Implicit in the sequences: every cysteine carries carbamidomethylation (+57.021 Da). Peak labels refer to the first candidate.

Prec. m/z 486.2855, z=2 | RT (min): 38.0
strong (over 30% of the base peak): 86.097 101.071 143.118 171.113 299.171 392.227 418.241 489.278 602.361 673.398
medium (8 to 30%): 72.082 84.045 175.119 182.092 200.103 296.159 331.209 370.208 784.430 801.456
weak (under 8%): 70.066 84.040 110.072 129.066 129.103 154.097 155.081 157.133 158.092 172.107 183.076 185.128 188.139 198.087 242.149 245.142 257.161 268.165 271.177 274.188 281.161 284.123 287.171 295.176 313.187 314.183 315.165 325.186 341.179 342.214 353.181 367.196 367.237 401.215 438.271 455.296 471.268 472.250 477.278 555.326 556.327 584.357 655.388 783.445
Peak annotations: 101.071 (Imm-Q), 143.118 (a2), 489.278 (y5), 673.398 (y7), 86.097 (Imm-L/I), 602.361 (y6), 171.113 (b2), 299.171 (b3), 418.241 (y4), 392.227 (y8-H2O 2+), 84.045 (Imm-Q-NH3), 801.456 (y8), 370.208 (b4), 175.119 (y1), 784.430 (y8-NH3), 200.103 (internal QA), 331.209 (y3), 72.082 (Imm-V), 242.149 (internal LQ), 172.107 (internal QA-CO), 313.187 (internal LQA), 477.278 (p-H2O 2+), 158.092 (y1-NH3), 342.214 (a4), 401.215 (y4-NH3), 271.177 (a3), 472.250 (y5-NH3), 353.181 (b4-NH3), 257.161 (y2-NH3), 314.183 (y3-NH3), 157.133 (internal AI-CO), 783.445 (y8-H2O), 315.165 (internal ASGV), 655.388 (y7-H2O), 185.128 (internal AI), 281.161 (b3-H2O), 274.188 (y2), 471.268 (y5-H2O), 584.357 (y6-H2O), 245.142 (y5 2+)
Sequences that fit:
- GLQAIASGVR, 0.99
Formula: C41H74N14O13 | Calculated monoisotopic mass: 970.5560 Da | Error: +0.5 ppm | Backbone bonds with an ion: 8 of 9 | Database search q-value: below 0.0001 | Species: Myxococcus xanthus

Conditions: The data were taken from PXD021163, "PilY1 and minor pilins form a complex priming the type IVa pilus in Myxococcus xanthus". Sample source (organism): Myxococcus xanthus DK 1622. Experimental condition: strain: DK1622 derivative. Proteolysis: trypsin. The mass spectrometer was Q Exactive.